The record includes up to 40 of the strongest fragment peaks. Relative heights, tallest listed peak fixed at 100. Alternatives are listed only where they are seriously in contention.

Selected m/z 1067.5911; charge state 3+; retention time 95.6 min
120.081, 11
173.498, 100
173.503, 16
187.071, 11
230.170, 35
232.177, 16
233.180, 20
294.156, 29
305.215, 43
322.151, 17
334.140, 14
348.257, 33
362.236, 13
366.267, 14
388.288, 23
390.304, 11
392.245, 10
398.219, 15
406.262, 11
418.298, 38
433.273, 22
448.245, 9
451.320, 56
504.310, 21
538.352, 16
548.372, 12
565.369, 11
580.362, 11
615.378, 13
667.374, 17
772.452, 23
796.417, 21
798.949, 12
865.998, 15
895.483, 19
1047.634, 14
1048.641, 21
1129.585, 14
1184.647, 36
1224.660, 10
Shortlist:
* [TMTpro]-GAAYEVFSIIDNK[TMTpro]PSIDSFSK[TMTpro]	very high
Monoisotopic mass: 3199.7587 Da
Intensity explained: 40%
Bond coverage: 12 of 20
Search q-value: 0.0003
Observed mass: 3199.751 Da
Stretches of unproven order: F7-S8, I9-D11, N12-K13, P14-D17, S18-F19
Ions assigned:
- 120.081: immonium F
- 305.215: intact tag
- 362.236: b1
- 433.273: b2
- 451.320: y1
- 504.310: b3
- 538.352: y2
- 667.374: b4
- 772.452: y4
- 796.417: b5
- 865.998: y10++
- 895.483: b6
- 1129.585: b8
- 1184.647: y8
- 1224.660: b9-H2O

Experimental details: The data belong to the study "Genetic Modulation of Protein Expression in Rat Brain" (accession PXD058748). In terms of species, the sample is from Rattus norvegicus. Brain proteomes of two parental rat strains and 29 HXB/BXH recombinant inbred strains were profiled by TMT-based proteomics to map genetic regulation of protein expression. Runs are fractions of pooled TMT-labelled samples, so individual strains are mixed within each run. The sample: material: whole brain. The protease used was trypsin. Recorded with HCD fragmentation (instrument: Orbitrap Fusion).